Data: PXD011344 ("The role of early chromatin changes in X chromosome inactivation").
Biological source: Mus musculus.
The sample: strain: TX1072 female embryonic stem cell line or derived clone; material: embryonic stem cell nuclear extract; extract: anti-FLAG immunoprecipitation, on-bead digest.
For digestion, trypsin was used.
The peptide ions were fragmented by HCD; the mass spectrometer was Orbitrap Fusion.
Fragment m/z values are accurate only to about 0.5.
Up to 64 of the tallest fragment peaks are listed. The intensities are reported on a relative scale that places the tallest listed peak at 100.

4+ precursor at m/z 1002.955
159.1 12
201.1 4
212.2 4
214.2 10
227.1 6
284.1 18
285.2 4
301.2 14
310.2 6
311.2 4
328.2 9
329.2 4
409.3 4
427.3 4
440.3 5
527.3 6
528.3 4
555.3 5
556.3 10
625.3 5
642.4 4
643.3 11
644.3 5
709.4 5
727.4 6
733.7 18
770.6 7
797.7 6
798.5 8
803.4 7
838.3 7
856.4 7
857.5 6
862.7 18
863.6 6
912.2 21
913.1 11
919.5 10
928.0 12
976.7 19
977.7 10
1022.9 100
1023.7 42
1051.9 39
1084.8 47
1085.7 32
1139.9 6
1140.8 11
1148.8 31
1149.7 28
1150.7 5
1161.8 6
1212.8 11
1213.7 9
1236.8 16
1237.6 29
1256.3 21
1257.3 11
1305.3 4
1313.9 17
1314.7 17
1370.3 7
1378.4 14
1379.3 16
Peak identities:
y12++: 733.7
y14++ +EE: 862.7
y16++ +EV: 976.7
y18++ +CL: 1084.8
y19++ +Q: 1148.8
y20++ +Q: 1212.8
y21++ +S: 1256.3
y22++ +D: 1313.9
y23++ +E: 1378.4
y23+++: 919.5
y27+++: 1022.9
y28+++ +S: 1051.9
y33+++: 1236.8
b2 +WN: 301.2
b4 +PE: 527.3
b6 +TV: 727.4
b7 +E: 856.4
b2-NH3: 284.1
b6-H2O: 709.4
b7-H2O: 838.3
y15++ or b17-H2O++: 912.2
W immonium: 159.1
Match: WNPETVESPGGVEDSQQCLEVEEGPEREQHQESLR via the M+1 peak
ID confidence: low
Alternative assignments: WNPETVESPGGVEDSQQCLEVEEGPEREQHQ[+0.9840]ESLR (very low)
A deamidated peptide is hard to tell from a heavier isotope of the unmodified one.